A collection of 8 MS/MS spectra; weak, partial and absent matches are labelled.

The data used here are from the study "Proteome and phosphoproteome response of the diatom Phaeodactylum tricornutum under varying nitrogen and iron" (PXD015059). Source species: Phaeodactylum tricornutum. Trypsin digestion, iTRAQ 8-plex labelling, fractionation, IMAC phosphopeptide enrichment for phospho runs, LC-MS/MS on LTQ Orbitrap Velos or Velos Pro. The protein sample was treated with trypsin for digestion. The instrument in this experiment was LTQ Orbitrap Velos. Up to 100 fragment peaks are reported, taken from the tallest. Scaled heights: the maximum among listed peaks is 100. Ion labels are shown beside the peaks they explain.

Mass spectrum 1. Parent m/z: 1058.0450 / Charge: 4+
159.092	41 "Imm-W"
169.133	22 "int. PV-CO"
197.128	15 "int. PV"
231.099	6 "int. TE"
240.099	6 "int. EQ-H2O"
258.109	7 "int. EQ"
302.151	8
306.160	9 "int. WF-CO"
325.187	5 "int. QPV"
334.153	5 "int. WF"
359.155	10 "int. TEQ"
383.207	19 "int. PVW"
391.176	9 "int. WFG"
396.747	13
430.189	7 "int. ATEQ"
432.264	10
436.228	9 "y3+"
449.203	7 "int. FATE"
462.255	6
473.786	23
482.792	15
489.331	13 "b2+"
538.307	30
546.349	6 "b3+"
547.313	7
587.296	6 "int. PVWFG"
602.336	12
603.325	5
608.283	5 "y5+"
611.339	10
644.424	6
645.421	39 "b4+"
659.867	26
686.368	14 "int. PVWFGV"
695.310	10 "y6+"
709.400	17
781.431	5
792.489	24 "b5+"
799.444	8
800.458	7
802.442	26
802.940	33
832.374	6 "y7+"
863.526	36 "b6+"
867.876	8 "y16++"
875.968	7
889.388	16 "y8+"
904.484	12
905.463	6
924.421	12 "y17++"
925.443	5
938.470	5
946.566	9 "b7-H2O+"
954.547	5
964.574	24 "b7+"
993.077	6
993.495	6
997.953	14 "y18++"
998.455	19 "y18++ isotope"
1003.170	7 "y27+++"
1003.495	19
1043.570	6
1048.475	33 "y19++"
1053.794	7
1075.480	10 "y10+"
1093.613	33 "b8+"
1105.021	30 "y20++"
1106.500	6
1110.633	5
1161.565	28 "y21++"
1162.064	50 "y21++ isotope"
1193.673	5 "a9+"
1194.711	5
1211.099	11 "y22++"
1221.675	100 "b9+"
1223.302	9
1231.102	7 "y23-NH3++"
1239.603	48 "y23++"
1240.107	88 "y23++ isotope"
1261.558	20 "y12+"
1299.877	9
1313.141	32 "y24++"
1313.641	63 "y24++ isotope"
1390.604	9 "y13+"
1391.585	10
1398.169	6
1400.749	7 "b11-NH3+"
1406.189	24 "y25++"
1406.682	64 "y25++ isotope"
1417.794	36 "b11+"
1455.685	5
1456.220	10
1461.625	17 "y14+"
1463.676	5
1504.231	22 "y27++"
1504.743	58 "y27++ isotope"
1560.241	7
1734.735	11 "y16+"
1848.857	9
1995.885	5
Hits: {"(itraq8)-ALGVFATEQPVWFGVILTFIC(cam)IAEGESVGHSGDNFR isolated at M+1": "99%"}
Molecular formula: C187[13C]7H291N48[15N]O55S
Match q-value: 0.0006
Species: Phaeodactylum tricornutum
Observed mass: 4228.151 Da (M+1 peak)

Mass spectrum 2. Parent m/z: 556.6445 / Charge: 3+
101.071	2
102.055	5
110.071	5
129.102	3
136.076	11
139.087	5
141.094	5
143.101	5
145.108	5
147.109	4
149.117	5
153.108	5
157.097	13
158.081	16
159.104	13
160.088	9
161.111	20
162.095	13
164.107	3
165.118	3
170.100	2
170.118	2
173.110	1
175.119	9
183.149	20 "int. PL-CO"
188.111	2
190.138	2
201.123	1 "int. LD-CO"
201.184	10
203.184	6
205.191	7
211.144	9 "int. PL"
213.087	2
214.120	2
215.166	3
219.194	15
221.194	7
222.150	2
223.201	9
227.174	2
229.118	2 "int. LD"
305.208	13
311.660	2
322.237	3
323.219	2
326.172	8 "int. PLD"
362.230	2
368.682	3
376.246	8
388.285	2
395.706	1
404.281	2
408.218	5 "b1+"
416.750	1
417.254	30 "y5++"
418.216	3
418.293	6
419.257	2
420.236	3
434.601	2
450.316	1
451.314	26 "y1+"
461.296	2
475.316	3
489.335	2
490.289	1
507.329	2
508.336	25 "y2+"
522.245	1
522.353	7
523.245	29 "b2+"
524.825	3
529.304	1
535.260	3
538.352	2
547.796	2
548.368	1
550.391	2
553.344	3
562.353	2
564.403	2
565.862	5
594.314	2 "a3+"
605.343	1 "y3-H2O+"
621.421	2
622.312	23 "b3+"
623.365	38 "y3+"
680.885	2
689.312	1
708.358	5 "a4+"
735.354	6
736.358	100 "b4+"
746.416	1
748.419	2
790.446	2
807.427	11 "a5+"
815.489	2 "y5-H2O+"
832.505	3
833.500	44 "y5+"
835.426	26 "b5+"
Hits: {"(itraq8)-CDVNVPLDGK(itraq8)": "99%"}
Molecular formula: C58[13C]14H122N18[15N]2O22S
Error: -3.4 ppm
Species: Phaeodactylum tricornutum
Observed mass: 1666.912 Da

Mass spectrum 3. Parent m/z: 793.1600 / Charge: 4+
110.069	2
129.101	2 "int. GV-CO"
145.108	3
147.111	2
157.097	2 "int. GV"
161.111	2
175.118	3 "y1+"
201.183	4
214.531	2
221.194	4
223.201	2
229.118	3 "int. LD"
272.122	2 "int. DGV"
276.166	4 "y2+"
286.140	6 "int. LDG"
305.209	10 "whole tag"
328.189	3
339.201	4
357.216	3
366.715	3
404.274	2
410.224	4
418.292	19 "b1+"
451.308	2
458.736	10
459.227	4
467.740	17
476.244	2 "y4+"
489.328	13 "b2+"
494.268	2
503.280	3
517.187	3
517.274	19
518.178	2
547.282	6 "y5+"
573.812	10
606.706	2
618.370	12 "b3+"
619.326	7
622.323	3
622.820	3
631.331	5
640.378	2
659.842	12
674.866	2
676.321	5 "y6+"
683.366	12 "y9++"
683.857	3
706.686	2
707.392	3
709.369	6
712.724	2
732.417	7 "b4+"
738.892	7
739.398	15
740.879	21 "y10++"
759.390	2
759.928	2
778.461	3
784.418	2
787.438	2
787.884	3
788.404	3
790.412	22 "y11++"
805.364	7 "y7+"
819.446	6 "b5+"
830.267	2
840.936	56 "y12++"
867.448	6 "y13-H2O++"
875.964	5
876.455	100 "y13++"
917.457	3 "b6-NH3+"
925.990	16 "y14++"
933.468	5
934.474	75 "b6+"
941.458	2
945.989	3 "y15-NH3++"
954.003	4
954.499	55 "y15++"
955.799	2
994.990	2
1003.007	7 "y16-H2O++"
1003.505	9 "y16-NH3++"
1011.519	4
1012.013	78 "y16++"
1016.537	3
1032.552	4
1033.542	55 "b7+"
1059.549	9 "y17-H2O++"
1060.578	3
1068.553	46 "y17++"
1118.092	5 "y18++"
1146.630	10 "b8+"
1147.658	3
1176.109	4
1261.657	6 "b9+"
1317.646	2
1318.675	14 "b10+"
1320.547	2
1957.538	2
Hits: {"(itraq8)-LAENSDVLDGVATVDQK(itraq8)EEAAETR isolated at M+1": "99%"}
Molecular formula: C119[13C]14H222N36[15N]2O50
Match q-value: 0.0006
Species: Phaeodactylum tricornutum
Observed mass: 3168.611 Da (M+1 peak)

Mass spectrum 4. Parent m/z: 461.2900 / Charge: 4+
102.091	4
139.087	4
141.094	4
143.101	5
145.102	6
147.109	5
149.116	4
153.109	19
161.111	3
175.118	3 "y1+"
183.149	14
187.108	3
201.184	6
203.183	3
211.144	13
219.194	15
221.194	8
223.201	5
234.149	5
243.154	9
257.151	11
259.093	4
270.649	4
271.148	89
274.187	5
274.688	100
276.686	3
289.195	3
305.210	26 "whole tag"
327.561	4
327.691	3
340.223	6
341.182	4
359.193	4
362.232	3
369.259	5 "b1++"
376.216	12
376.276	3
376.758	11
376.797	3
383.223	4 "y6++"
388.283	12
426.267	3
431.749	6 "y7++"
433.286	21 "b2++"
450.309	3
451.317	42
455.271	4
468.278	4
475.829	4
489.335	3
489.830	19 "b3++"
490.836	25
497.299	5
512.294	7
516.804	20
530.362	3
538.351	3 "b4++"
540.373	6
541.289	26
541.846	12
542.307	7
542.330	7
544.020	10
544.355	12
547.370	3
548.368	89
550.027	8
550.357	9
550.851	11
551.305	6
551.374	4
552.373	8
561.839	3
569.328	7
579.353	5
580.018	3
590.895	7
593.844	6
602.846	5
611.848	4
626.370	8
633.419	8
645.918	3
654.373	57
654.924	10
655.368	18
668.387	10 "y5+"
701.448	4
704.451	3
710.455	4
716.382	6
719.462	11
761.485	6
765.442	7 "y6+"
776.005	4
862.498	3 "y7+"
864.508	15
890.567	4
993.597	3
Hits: {"(itraq8)-K(itraq8)QIPPPWIPR isolated at M+2": "45%"}
Observed mass: 1841.131 Da (M+2 peak)

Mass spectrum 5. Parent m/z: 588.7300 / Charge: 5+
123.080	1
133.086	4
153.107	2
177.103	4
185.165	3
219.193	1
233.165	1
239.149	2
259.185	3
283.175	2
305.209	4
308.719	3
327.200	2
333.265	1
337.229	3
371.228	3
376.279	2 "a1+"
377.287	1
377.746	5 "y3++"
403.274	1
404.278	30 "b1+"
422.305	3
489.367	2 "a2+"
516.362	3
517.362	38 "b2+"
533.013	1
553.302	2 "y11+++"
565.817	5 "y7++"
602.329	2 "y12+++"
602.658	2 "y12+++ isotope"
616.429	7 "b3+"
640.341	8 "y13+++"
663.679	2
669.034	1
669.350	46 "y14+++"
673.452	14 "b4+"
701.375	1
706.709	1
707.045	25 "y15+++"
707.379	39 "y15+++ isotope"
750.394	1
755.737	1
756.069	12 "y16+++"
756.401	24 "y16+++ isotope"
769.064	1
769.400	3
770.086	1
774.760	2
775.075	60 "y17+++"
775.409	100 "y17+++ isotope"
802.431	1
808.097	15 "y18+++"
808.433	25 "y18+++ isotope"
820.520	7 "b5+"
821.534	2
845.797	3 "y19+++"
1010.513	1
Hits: {"(itraq8)-VLVGFLSNFLREEGGFDFK(itraq8)R isolated at M+1": "45%", "(itraq8)-VLVGFLSN(deam)FLREEGGFDFK(itraq8)R": "35%"}
Deamidation and a 13C precursor both add about 1 Da.
Observed mass: 2938.614 Da (M+1 peak)

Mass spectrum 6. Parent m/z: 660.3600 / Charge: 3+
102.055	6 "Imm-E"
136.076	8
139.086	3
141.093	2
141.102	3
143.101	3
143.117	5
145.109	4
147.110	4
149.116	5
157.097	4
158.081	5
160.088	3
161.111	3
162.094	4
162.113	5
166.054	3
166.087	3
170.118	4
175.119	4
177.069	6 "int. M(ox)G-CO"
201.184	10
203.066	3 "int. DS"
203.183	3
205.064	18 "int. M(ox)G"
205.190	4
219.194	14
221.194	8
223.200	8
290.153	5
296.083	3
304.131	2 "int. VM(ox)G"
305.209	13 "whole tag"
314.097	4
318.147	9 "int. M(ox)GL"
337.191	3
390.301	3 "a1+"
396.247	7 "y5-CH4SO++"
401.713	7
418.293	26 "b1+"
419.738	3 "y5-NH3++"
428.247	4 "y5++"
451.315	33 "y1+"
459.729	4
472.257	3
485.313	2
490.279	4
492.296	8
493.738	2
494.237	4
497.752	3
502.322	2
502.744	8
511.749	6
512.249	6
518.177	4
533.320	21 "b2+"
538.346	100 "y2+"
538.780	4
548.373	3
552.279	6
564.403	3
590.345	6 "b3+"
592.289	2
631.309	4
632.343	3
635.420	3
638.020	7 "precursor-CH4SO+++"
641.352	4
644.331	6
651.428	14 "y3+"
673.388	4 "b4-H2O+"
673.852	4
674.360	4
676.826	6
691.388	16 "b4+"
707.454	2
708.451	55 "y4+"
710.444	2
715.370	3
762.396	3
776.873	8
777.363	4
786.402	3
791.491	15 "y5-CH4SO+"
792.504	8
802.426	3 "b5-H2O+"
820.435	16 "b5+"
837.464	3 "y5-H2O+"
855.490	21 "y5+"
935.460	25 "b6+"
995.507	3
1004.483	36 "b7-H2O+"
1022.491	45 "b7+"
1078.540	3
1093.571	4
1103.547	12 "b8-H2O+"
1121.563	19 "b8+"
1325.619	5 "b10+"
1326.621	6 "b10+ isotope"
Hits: {"(itraq8)-IDGTEDSVM(ox)GLSK(itraq8) isolated at M+3": "99%"}
Molecular formula: C69[13C]14H142N20[15N]2O30S
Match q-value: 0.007
Species: Phaeodactylum tricornutum
Observed mass: 1978.058 Da (M+3 peak)

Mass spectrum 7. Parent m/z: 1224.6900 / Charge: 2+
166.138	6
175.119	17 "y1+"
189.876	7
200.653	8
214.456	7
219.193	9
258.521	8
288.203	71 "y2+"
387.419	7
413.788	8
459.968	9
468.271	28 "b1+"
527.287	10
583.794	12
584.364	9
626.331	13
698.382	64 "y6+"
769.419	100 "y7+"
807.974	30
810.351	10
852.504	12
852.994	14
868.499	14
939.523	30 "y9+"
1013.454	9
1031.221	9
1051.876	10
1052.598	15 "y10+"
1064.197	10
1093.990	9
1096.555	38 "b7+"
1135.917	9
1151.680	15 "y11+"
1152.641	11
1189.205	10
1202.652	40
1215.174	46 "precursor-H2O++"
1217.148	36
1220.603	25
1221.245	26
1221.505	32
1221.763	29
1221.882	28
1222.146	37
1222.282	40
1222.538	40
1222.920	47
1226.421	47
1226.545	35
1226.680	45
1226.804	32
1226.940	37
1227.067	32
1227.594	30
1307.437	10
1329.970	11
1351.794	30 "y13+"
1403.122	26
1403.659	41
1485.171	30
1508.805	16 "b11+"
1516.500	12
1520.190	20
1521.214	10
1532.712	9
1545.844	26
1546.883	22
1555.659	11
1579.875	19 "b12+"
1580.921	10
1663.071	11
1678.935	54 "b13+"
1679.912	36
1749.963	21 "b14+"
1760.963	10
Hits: {"(itraq8)-YGTQNLDSLVLAVAPTPDLR isolated at M+1": "99%"}
Molecular formula: C102[13C]7H179N28[15N]O34
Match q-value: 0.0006
Species: Phaeodactylum tricornutum
Observed mass: 2447.365 Da (M+1 peak)

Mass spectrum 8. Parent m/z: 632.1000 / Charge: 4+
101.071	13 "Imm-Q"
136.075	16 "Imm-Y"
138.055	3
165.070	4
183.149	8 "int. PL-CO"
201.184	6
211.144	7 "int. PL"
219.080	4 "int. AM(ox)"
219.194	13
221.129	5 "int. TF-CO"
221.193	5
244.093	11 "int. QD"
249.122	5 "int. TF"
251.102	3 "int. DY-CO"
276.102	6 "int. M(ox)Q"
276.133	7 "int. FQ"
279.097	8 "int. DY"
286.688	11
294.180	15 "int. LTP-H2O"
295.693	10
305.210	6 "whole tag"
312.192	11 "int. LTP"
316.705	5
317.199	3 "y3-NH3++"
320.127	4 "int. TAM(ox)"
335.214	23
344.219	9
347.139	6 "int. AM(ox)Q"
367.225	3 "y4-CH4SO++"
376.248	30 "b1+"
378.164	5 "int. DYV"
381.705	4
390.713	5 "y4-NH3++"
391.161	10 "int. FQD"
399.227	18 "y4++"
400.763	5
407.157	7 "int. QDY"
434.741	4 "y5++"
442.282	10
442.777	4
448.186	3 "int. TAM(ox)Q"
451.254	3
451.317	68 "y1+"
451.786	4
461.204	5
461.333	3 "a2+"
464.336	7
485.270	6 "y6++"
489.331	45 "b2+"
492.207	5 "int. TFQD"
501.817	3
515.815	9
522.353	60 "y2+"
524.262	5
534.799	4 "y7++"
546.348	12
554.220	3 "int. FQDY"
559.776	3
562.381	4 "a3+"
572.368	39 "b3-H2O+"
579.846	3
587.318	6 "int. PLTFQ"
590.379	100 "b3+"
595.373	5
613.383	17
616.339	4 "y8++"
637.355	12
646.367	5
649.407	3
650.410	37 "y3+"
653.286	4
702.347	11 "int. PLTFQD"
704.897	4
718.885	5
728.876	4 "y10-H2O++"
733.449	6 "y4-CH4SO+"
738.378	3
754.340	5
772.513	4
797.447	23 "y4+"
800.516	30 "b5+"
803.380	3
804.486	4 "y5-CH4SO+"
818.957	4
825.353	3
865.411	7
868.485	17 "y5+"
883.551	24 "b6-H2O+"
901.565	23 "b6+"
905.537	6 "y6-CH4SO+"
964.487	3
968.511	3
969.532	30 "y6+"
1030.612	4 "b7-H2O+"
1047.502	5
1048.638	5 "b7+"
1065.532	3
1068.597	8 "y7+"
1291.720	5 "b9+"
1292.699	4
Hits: {"(itraq8)-ALTPLTFQDYVTAM(ox)QAK(itraq8) isolated at M+3": "95%"}
Molecular formula: C100[13C]14H184N26[15N]2O33S
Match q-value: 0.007
Species: Phaeodactylum tricornutum
Observed mass: 2524.371 Da (M+3 peak)